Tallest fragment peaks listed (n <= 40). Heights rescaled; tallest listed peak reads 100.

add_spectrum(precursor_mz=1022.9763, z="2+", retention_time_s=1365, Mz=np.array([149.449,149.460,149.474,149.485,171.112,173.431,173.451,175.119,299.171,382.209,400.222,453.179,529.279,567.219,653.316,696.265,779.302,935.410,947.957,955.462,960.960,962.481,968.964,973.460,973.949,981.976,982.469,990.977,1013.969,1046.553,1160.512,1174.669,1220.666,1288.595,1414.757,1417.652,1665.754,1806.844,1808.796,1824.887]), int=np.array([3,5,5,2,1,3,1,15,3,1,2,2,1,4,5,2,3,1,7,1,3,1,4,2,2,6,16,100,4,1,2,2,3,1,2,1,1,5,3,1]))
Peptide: AVQTFEKLERM[Oxidation]ENM[Dioxidation]DR (probable)
Calculated monoisotopic mass: 2043.9354 Da
Mass error: +1.3 ppm
Share of listed intensity explained: 63%
Backbone bonds with an ion: 8 of 15
Organism: Clostridioides difficile
Stretches of unproven order: A1-V2, F5-E9, R10-M11, M14-D15
Ion assignments: precursor-64^2 = 990.977 | y1 = 175.119 | b15-64 = 1806.844 | y4 = 567.219 | precursor-18^2 = 1013.969 | y6-64 = 779.302 | b3 = 299.171 | b4 = 400.222 | y3 = 453.179 | y5 = 696.265 | b4-18 = 382.209 | b9 = 1046.553 | b2 = 171.112 | b5-18 = 529.279

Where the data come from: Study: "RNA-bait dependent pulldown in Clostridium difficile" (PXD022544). Species sampled: Clostridioides difficile 630. Conditions of this sample: strain: 630; material: cell lysate; extract: RNA-bait pull-down eluate (streptavidin beads). Protease used: trypsin. The mass spectrometer used was Orbitrap Fusion, with HCD as the fragmentation method.